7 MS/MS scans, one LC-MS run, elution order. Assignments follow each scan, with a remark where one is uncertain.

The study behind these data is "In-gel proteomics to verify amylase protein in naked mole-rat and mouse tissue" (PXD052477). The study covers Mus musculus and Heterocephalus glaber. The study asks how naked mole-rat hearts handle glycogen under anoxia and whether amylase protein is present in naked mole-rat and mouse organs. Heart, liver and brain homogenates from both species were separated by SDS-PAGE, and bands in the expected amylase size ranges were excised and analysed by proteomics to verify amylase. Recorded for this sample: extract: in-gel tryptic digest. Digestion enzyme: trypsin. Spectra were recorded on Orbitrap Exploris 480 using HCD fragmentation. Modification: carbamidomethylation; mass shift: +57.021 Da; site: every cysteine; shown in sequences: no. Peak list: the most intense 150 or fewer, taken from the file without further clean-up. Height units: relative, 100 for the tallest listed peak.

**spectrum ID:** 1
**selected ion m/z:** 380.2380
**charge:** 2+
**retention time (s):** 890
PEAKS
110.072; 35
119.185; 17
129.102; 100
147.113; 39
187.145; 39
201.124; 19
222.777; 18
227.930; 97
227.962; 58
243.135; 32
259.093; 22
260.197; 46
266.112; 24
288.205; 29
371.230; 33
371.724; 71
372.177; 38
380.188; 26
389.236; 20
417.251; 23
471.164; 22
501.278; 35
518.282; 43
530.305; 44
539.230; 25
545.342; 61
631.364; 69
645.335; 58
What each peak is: no assignments
Candidate peptides: no reliable match
Observed mass: 758.461 Da

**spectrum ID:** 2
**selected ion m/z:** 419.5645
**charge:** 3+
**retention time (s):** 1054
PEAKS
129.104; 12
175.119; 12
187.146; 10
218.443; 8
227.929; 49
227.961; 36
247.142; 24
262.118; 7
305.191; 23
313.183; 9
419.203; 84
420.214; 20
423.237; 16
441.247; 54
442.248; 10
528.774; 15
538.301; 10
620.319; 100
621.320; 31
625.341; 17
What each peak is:
175.119	y1 +R
620.319	y5
441.247	b4
538.301	b5 +P
423.237	b4-H2O
442.248	b4 isotope
621.320	y5 isotope
Candidate peptides:
  SPKQPVPGYQR | 0.95
Source protein: Bifunctional coenzyme A synthase (Coasy, A0AAX6R193) | Observed mass: 1255.672 Da

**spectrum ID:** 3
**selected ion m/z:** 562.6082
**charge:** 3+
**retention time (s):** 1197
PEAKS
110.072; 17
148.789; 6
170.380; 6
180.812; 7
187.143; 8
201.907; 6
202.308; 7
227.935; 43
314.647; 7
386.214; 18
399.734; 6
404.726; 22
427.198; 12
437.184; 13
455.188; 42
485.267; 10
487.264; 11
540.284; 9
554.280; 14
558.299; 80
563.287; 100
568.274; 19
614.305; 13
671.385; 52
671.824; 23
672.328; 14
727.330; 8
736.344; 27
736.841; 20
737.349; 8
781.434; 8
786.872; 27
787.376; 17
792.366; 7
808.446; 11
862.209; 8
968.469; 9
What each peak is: no assignments
Candidate peptides: no reliable match
Observed mass: 1684.803 Da

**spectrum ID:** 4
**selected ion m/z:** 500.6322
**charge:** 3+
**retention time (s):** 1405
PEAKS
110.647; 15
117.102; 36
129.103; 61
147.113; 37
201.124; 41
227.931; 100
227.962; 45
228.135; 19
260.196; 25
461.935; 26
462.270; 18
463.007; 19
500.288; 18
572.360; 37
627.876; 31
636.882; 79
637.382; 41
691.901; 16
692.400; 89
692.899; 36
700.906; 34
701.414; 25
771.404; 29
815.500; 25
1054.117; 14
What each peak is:
147.113	y1 +K
260.196	y2 +L
815.500	y7
572.360	y10++ +SLK
636.882	y11++ +E
700.906	y12++ +Q
228.135	b2 +VQ
129.103	y1-H2O
627.876	y11-H2O++
691.901	y12-H2O++
692.400	y12-NH3++
201.124	int. SL
637.382	y11++ isotope
692.899	y12-NH3++ isotope
701.414	y12++ isotope
Candidate peptides:
  VQESLKKQEGLLK | 0.95
Observed mass: 1498.875 Da

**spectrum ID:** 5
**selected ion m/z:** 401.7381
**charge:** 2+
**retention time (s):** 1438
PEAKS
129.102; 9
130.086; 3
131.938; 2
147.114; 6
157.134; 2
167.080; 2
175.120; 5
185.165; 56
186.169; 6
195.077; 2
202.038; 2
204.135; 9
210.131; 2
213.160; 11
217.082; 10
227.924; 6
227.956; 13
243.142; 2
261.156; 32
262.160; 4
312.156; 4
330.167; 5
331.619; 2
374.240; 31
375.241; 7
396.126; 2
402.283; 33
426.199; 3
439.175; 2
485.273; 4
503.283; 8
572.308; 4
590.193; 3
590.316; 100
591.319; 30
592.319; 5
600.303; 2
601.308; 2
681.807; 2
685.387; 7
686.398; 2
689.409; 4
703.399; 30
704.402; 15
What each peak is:
147.114	y1 +K
204.135	y2 +G
261.156	y3 +G
374.240	y4 +L
503.283	y5 +E
590.316	y6 +S
703.399	y7 +L
213.160	b2 +VL
129.102	y1-H2O
130.086	y1-NH3
485.273	y5-H2O
243.142	y5-H2O++
572.308	y6-H2O
685.387	y7-H2O
185.165	a2
217.082	int. SE
312.156	int. LSE-H2O
330.167	int. LSE
186.169	a2 isotope
262.160	y3 isotope
375.241	y4 isotope
591.319	y6 isotope
592.319	y6 2nd isotope
704.402	y7 isotope
Candidate peptides:
  VLSELGGK | 0.99
Observed mass: 801.462 Da

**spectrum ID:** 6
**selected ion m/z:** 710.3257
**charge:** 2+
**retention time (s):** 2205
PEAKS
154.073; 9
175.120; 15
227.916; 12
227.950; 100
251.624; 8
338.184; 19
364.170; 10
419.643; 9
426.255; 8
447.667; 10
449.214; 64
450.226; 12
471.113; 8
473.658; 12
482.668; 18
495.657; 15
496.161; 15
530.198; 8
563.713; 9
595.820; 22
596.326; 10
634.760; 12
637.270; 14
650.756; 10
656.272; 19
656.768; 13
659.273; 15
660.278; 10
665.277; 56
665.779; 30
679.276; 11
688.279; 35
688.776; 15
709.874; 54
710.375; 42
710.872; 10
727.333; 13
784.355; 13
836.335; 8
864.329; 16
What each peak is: no assignments
Candidate peptides: no peptide assigned
Observed mass: 1418.637 Da

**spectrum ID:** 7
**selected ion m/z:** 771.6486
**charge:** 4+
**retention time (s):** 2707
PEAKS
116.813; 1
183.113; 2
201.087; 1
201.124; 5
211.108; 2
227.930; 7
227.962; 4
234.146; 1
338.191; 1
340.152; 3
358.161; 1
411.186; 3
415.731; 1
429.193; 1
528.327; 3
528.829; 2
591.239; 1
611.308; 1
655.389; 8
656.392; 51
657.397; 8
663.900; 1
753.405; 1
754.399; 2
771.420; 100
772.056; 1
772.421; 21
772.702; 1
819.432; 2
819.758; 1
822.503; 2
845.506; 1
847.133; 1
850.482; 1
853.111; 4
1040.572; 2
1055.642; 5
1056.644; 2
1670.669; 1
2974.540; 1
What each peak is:
234.146	y2 +SK
845.506	y8
1055.642	y10 +PI
528.327	y10++
663.900	y13++ +SAL
850.482	y17++
358.161	b3 +EVE
429.193	b4 +A
655.389	y13-NH3++
211.108	b2-H2O
340.152	b3-H2O
411.186	b4-H2O
611.308	b6-H2O
201.124	a2
528.829	y10++ isotope
1056.644	y10 isotope
Candidate peptides:
  EVEAVTPDHCVFASNTSALPIKEIAAVSK | 0.90
Source protein: Trifunctional enzyme subunit alpha, mitochondrial (HADHA, G5CBK7) | Observed mass: 3082.565 Da